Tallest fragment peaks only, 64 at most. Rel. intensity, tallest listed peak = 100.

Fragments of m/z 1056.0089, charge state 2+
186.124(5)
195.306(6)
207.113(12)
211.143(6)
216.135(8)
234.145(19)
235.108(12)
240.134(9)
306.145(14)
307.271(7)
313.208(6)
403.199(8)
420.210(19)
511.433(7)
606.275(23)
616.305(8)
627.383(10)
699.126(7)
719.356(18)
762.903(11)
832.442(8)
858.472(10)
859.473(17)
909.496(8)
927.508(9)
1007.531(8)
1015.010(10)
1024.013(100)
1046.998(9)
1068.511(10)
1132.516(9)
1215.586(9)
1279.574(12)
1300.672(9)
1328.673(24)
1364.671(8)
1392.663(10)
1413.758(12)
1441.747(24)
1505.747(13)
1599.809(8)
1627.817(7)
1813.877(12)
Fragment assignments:
mz,ion
1024.013,p-CH4SO(2+)
1441.747,b12-CH4SO
1328.673,b11-CH4SO
606.275,y6
420.210,y4
234.145,y2
719.356,y7
1505.747,b12
1279.574,b10
1813.877,b16-CH4SO
762.903,y13(2+)
1392.663,b11
1068.511,b9-CH4SO
1215.586,b10-CH4SO
1132.516,b9
1046.998,p-H2O(2+)
216.135,y2-H2O
832.442,y8
1364.671,a11
1627.817,b14-CH4SO
Rank 1: [Acetyl]-M[Oxidation]NAPDRFELFLLGEGESK
P(correct): 0.90
Monoisotopic mass: 2110.0041 Da; Precursor mass error: -0.4 ppm; Backbone bonds with an ion: 7 of 17; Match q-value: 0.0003; Organism: Saccharomyces cerevisiae; Residues whose order the peaks leave open: M1-D5, R6-L9, G13-E14, G15-E16, S17-K18

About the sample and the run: The biological material was derived from Saccharomyces cerevisiae. Sample conditions: material: affinity pull-down eluate. Cleaved with trypsin. These spectra were measured on Orbitrap Fusion Lumos. Peaks come from MaxQuant's processed lists, in which most multiply charged fragments are given as 1+.